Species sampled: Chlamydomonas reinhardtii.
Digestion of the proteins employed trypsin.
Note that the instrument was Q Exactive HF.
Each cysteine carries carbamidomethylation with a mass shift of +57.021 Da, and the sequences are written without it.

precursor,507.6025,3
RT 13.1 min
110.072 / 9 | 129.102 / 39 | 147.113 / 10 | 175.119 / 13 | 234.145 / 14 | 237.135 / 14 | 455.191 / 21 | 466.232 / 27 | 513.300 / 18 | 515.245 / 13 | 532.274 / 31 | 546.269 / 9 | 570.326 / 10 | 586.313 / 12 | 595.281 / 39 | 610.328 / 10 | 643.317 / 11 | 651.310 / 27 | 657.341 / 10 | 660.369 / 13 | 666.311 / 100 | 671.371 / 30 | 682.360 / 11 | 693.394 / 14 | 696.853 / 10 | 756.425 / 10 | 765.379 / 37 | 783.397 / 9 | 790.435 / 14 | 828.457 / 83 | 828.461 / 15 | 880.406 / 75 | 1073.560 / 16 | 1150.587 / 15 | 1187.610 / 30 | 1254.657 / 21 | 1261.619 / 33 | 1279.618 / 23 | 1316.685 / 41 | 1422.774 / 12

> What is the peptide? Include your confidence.
KIEAAKDVAETMSK
Match confidence: firm, 99%

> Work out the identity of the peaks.
129.102 y1-H2O+ | 147.113 y1+ | 234.145 y2+ | 466.232 y4+ | 513.300 b5+ | 595.281 y5+ | 666.311 y6+ | 696.853 y13++ | 756.425 b7+ | 765.379 y7+ | 880.406 y8+ | 1150.587 y11+ | 1261.619 y12-H2O+ | 1279.618 y12+

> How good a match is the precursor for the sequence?
m/z calculated: 507.6045. Resulting error: -3.9 ppm.

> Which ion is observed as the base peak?
m/z 666.311, ion y6+, the last 6 residues (AETMSK), charge 1+.

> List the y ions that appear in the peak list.
y1, y2, y4, y5, y6, y7, y8, y11, y12 and y13.

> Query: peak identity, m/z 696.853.
m/z 696.853 corresponds to y13++, i.e. the last 13 residues (IEAAKDVAETMSK), charge 2+.